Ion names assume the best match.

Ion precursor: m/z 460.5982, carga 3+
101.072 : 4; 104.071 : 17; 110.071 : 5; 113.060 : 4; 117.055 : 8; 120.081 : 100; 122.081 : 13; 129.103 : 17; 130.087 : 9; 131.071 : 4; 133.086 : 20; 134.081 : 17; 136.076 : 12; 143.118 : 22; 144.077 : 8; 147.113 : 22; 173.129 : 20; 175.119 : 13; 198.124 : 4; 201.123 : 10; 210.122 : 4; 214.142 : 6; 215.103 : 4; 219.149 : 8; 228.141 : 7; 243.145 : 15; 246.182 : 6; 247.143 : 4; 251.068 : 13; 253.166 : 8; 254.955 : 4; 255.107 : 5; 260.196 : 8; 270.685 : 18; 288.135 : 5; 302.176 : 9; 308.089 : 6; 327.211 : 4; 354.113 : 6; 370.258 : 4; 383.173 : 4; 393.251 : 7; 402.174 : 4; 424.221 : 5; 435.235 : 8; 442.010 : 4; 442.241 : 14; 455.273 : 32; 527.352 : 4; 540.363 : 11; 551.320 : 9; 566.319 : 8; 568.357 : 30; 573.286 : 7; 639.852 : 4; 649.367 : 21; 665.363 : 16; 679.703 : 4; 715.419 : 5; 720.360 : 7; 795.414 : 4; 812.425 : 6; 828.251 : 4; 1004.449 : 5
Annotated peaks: imm F = 120.081, b3 = 455.273, b4 = 568.357, a1 = 143.118, y1 = 147.113, y1-H2O = 129.103, y6 = 665.363, a4 = 540.363, y5 = 551.320, y1-NH3 = 130.087, int FV-CO = 219.149, b7-NH3++ = 435.235, y3 = 393.251, b3++ = 228.141, y7 = 812.425, y2 = 246.182, b5 = 715.419, imm Q = 101.072, b2 = 327.211, int FV = 247.143
Suggested sequence: (cam)-LRQIFNGTFVK
ID confidence: 0.70
Measured neutral mass: 1378.773 Da

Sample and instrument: The sample was taken from Homo sapiens. Recorded for this sample: material: CD4+ T helper cells (TH0 culture); treatment: UV crosslinking; extract: oligo-dT RNA interactome capture eluate, RNase treated. Peptides were produced with trypsin as the protease. The peptide ions were fragmented by HCD; the mass spectrometer was Q Exactive HF.